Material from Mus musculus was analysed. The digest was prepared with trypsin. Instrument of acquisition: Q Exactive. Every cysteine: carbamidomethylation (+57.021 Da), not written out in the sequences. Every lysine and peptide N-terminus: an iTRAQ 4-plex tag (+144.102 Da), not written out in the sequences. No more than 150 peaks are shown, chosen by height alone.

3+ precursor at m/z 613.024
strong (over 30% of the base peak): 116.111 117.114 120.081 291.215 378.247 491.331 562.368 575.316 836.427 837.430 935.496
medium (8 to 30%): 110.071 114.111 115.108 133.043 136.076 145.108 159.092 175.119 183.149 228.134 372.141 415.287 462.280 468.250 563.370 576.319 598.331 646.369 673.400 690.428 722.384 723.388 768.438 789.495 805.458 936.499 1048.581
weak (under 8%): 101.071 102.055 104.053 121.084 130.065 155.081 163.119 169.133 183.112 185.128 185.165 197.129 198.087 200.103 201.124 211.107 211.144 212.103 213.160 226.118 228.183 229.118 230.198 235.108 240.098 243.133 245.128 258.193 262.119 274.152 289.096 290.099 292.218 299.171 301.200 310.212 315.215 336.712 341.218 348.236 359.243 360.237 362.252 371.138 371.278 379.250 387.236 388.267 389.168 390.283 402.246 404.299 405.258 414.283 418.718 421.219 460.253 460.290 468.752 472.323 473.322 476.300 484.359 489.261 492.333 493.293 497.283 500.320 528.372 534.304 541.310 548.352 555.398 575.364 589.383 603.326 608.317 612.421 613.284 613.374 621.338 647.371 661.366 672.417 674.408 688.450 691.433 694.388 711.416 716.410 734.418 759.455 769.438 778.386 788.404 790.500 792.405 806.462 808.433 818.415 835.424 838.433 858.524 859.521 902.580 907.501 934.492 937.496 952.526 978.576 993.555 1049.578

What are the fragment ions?
291.22 y1, 378.25 y2, 491.33 y3, 562.37 y4, 690.43 y5, 789.50 y6, 902.58 y7, 258.19 b1, 359.24 b2, 460.29 b3, 575.32 b4, 722.38 b5, 836.43 b6, 935.50 b7, 1048.58 b8, 360.24 y2-H2O, 473.32 y3-H2O, 672.42 y5-H2O, 673.40 y5-NH3, 336.71 y5-H2O++, 818.42 b6-H2O, 230.20 a1, 694.39 a5, 808.43 a6, 907.50 a7, 183.11 internal-LS-H2O, 185.13 internal-AL, 185.17 internal-VI-CO, 200.10 internal-QA, 201.12 internal-LS, 213.16 internal-VI, 228.13 internal-VQ, 262.12 internal-FN, 299.17 internal-VQA, 341.22 internal-IVQ, 101.07 Q immonium, 120.08 F immonium, 145.11 intact tag, 114.11 reporter, 115.11 reporter, 116.11 reporter, 117.11 reporter, 121.08 F immonium isotope, 292.22 y1 isotope, 379.25 y2 isotope, 492.33 y3 isotope, 563.37 y4 isotope, 576.32 b4 isotope, 674.41 y5-NH3 isotope, 691.43 y5 isotope, 723.39 b5 isotope, 790.50 y6 isotope, 837.43 b6 isotope, 838.43 b6 2nd isotope, 936.50 b7 isotope, 937.50 b7 2nd isotope, 1049.58 b8 isotope

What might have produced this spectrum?
LTTDFNVIVQALSK 99%

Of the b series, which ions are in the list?
b1, b2, b3, b4, b5, b6, b7 and b8.